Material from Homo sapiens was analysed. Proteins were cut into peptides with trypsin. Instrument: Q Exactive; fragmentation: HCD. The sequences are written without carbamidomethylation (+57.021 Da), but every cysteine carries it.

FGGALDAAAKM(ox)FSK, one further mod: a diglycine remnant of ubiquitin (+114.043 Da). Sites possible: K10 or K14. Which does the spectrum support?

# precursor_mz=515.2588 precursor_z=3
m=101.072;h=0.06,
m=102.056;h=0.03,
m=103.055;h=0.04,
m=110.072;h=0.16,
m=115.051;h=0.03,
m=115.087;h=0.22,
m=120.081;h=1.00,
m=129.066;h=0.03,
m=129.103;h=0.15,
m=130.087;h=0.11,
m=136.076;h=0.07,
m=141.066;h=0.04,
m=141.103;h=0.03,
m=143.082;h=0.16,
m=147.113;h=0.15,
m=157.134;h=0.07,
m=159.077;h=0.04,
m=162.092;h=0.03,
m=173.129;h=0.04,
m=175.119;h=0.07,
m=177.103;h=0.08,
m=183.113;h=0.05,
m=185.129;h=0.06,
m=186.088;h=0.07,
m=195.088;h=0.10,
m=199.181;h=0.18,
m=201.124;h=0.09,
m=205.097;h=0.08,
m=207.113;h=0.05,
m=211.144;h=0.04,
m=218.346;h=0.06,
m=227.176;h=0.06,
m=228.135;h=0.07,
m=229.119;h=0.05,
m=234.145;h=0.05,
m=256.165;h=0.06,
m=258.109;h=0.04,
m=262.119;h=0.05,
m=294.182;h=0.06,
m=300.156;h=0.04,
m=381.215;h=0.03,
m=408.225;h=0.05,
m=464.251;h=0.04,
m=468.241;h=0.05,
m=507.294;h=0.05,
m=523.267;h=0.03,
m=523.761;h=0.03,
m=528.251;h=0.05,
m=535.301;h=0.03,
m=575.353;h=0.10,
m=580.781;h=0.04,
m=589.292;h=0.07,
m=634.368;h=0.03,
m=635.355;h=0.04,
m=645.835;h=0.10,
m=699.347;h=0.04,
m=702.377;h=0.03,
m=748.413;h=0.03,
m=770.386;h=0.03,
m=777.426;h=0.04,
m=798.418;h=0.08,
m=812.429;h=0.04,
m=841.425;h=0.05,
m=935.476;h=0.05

ion(s): y1+ at 147.113, y2+ at 234.145 and y4+ at 528.251 | fits: K10 | does not fit: K14. K10 is the site: FGGALDAAAK(gg)M(ox)FSK.

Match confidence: firm, 99%
Fragment ions: 120.081 = imm. F; 129.103 = y1-H2O+; 147.113 = y1+; 130.087 = y1-NH3+; 205.097 = b2+; 177.103 = a2+; 186.088 = internal GGA; 262.119 = b3+; 234.145 = y2+; 841.425 = y6+; 528.251 = y4+; 258.109 = internal DAA; 464.251 = y4-CH4SO+; 777.426 = y6-CH4SO+; 300.156 = internal ALD; 381.215 = y3+; 770.386 = y5+
Probable second peptide in the scan: AALLNQHYQVNFK/3 at m/z 515.94, with 143.082 = b2+; 256.165 = b3+; 294.182 = y2+; 408.225 = y3+; 507.294 = y4+; 635.355 = y5+; 748.413 = b7+; 798.418 = y6+; 935.476 = y7+